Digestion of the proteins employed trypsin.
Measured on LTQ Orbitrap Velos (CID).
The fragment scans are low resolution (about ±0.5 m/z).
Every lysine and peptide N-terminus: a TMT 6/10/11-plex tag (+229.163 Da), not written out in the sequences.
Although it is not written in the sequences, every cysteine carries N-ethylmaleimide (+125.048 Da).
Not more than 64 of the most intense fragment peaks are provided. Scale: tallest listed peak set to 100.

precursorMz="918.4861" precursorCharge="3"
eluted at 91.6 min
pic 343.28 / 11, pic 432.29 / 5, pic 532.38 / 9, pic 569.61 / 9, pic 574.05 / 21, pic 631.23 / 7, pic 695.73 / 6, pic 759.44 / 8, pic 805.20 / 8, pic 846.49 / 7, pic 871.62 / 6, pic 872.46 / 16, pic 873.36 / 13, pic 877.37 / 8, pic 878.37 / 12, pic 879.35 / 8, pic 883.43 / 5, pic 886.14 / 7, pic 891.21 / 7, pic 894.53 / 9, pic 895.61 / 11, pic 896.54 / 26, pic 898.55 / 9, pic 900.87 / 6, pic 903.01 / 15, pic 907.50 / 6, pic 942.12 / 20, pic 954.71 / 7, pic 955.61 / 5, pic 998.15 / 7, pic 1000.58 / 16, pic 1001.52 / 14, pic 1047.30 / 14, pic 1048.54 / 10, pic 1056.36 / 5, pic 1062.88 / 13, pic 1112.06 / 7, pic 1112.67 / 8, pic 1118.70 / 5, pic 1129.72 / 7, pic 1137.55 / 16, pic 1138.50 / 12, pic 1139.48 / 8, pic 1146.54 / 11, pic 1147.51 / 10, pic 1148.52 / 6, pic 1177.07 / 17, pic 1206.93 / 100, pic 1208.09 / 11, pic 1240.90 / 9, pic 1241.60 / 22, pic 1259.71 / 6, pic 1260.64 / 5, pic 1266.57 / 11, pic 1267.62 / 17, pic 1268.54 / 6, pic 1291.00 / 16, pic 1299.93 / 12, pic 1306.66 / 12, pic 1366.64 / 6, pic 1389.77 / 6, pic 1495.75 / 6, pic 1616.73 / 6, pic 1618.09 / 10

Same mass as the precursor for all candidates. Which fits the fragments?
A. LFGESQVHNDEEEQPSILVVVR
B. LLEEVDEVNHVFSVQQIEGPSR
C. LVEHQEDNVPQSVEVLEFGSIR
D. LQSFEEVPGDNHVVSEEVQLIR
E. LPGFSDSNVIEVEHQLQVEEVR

LPGFSDSNVIEVEHQLQVEEVR, choice E. Matched b and y ion counts: 7 for A, 2 for B, 6 for C, 8 for D and 19 for E.

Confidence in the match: high
Labelled peaks: 532.38 [y4], 631.23 [y5], 759.44 [y6], 872.46 [y7], 1000.58 [y8], 1137.55 [y9], 1266.57 [y10], 954.71 [y16²⁺], 343.28 [b1], 846.49 [b6], 1146.54 [b9], 1259.71 [b10], 1616.73 [b13], 877.37 [b14²⁺], 998.15 [b16²⁺], 1112.06 [b18²⁺], 1240.90 [b20²⁺], 1241.60 [b10-H2O], 569.61 [y14³⁺ or y9²⁺], 1138.50 [y9 iso1], 1147.51 [b9 iso1], 1260.64 [b10 iso1]